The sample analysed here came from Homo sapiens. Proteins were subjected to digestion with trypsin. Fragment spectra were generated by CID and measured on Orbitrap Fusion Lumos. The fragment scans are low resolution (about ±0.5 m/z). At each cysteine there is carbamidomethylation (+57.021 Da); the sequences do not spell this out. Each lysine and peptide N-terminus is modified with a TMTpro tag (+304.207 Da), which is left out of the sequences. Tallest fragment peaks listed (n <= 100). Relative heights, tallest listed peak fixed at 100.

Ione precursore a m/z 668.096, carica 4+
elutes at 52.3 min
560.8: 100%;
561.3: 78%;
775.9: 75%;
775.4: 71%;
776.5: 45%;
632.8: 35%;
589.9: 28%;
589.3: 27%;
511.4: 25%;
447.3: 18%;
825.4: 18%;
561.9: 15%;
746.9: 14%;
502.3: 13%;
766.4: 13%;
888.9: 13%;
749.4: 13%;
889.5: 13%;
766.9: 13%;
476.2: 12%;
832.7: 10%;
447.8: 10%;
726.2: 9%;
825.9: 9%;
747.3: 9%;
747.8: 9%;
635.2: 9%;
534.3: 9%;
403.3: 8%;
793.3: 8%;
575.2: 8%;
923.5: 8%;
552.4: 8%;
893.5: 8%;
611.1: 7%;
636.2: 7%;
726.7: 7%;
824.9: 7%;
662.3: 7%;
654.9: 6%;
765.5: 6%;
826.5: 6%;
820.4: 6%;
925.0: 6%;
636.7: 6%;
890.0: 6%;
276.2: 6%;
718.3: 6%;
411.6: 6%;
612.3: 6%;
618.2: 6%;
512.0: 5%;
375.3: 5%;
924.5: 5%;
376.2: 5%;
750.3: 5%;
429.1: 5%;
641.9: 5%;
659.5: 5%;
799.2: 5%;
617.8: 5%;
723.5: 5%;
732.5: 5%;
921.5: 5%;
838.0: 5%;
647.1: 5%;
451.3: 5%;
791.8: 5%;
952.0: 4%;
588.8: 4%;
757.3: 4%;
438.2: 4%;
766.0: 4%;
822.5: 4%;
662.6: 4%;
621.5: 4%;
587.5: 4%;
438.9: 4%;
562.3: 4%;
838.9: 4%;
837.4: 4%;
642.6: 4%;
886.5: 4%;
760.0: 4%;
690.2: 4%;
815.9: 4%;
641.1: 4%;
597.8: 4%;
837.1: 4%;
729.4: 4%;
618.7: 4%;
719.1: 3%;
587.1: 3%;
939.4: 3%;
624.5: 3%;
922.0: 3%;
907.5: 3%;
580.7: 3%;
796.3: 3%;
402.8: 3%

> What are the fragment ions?
276.2: y2 +TR, 476.2: y4 +TV, 662.3: y6 +SV, 749.4: y7 +S, 820.4: y8 +A, 907.5: y9 +S, 746.9: y16++, 775.4: y17++ +G, 825.4: y18++ +V, 888.9: y19++ +Q, 534.3: b3 +ASA, 621.5: b4 +S, 765.5: b6 +GS, 822.5: b7 +G, 893.5: b8 +A, 560.8: b10++ +QV, 766.4: b15++ or y17-H2O++, 750.3: y7 isotope

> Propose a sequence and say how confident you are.
ASASGSGAQVGGPISSGSSASSVTVTR - 99%